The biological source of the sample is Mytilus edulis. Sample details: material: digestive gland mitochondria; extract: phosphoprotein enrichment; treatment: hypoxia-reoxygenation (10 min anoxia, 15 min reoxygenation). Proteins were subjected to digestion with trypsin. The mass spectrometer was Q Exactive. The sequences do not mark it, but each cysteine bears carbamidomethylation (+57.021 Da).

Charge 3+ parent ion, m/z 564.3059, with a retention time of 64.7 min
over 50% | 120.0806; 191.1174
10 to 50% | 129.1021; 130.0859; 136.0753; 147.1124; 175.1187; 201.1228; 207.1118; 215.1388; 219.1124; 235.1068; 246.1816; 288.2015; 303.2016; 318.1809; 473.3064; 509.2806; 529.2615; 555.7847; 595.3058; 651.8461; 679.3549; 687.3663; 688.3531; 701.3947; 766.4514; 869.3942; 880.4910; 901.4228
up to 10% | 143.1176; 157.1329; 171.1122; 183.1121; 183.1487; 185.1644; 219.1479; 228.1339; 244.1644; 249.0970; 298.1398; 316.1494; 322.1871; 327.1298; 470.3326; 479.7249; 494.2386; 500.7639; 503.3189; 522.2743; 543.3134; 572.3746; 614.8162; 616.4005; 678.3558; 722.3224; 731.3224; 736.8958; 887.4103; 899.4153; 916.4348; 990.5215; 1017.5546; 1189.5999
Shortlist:
* AFVAIGDHNGHVGLGVK | 0.99
Modifications: none; Chemical formula: C76H119N23O21; Calculated monoisotopic mass: 1689.8951 Da; Precursor error: +0.5 ppm; Share of listed intensity explained: 58%; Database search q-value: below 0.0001; Protein match: Small ribosomal subunit protein uS5 (MEDL_48894, A0A8S3TRQ2); Residues: 123-139; Taxon: Mytilus edulis; Precursor neutral mass: 1689.896 Da
Fragment ions: 147.1124 = y1 | 246.1816 = y2 | 303.2016 = y3 | 473.3064 = y5 | 572.3746 = y6 | 766.4514 = y8 | 880.4910 = y9 | 1017.5546 = y10 | 509.2806 = y10^2+ | 1189.5999 = y12 | 595.3058 = y12^2+ | 651.8461 = y13^2+ | 687.3663 = y14^2+ | 736.8958 = y15^2+ | 219.1124 = b2 | 318.1809 = b3 | 129.1021 = y1-18 | 130.0859 = y1-17 | 500.7639 = y10-17^2+ | 678.3558 = y14-18^2+ | 191.1174 = a2 | 143.1176 = internal VA-28 | 171.1122 = internal VA | 228.1339 = internal GLG | 120.0806 = imm(F)